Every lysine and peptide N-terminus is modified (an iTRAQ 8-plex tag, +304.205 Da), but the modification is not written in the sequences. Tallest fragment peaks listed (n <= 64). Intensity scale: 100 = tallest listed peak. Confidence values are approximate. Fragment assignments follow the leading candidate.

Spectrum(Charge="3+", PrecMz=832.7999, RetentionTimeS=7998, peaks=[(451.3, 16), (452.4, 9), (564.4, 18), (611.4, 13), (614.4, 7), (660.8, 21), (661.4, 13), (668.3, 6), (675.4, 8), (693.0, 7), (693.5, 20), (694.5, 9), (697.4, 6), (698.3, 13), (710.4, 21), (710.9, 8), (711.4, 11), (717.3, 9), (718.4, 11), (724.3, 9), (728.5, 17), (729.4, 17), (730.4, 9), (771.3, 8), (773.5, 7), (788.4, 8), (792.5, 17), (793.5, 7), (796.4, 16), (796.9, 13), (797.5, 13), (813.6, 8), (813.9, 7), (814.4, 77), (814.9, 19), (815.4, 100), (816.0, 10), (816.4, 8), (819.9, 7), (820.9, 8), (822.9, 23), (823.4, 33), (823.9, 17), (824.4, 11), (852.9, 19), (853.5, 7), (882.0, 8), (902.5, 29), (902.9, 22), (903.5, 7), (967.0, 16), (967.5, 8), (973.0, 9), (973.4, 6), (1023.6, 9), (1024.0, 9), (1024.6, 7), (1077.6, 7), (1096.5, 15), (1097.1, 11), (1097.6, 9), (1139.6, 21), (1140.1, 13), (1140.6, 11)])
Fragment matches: 451.3 -> y1 | 564.4 -> y2 | 611.4 -> b8(2+) | 660.8 -> b9(2+) | 675.4 -> y3-H2O | 693.5 -> y3 | 694.5 -> y3 iso1 | 710.4 -> b10(2+) | 792.5 -> y4 | 796.4 -> b12(2+) | 852.9 -> b13(2+) or y13(2+) | 902.5 -> b14(2+) | 967.0 -> b15(2+) | 1023.6 -> b16(2+) or y16(2+) | 1077.6 -> y7
ID: M[Oxidation]QVNAEEVVVGDLVEIK (prob. 90%)
Molecular formula: C95[13C]14H186N26[15N]2O35S
Error: +0.5 ppm
Protein: Sodium/potassium-transporting ATPase subunit alpha-3 (ATP1A3, P13637)
Residues: 168-184
Species: Homo sapiens

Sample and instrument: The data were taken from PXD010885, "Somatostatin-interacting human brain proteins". Sample source (organism): Homo sapiens. Affinity capture interactome study identifying human brain proteins that bind somatostatin. Biotinylated SST28, SST14 and a truncated control peptide (SST14Δ7–10) were used as baits on streptavidin beads with frontal lobe extracts from three non-dementia brains; eluates were iTRAQ 8-plex labelled and pooled for relative quantitation. Sample conditions: material: brain frontal lobe extract; clinical group: non-dementia postmortem; extract: streptavidin affinity capture eluate with biotinylated somatostatin peptide baits; mixed baits: SST28, SST14, SST14Δ7–10 control. Proteins were subjected to digestion with trypsin. Instrument: Orbitrap Fusion ETD; fragmentation: CID. Fragment masses are of low resolution, good to about 0.5 m/z.